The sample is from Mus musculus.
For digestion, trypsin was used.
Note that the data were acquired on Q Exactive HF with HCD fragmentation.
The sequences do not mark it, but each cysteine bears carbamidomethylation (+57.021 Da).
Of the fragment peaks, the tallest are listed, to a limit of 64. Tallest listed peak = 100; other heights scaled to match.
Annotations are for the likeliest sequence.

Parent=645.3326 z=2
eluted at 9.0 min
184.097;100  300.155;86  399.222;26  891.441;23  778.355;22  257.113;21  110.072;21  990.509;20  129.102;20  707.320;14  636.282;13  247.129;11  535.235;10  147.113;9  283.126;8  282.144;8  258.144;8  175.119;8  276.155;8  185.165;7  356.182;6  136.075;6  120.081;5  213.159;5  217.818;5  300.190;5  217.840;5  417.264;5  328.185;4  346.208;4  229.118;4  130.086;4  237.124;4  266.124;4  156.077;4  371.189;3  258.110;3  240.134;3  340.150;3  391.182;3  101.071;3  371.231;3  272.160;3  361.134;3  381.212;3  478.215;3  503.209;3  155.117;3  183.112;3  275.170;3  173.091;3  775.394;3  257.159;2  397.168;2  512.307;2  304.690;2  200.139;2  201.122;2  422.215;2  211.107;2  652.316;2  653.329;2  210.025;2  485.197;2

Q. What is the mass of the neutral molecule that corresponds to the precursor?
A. The m/z less the proton mass (1.00728), all multiplied by 2, is 1288.651 Da.

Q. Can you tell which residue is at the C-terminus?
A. K, lysine.

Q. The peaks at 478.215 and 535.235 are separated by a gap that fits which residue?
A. The match is glycine (G): gap 57.020, residue mass 57.021.

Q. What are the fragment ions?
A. b2 = 300.155, b3 = 399.222, y9 = 891.441, y8 = 778.355, y10 = 990.509, y1-H2O = 129.102, y7 = 707.320, y6 = 636.282, y5 = 535.235, y1 = 147.113, b2-NH3 = 283.126, b2-H2O = 282.144, y2-H2O = 258.144, y2 = 276.155, int(VI-CO) = 185.165, int(VI) = 213.159, int(K(succ)V-CO) = 300.190, int(K(succ)V) = 328.185, y1-NH3 = 130.086, y3 = 391.182, a3 = 371.231, a2 = 272.160, int(TGSD) = 361.134, b3-H2O = 381.212, y4 = 478.215, int(AT) = 173.091, b4 = 512.307

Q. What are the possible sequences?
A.
#1 AK(succ)VIAATGSDEK | very strong, 99%

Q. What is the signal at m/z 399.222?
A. That peak, m/z 399.222, is b3: the first 3 residues (AKV), charge 1+.

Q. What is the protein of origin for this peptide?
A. Quinone oxidoreductase-like protein 2 (Cryzl2, Q3UNZ8), residues 190 to 201.

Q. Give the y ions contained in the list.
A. y1, y2, y3, y4, y5, y6, y7, y8, y9 and y10.

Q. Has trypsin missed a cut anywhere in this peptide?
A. It has none.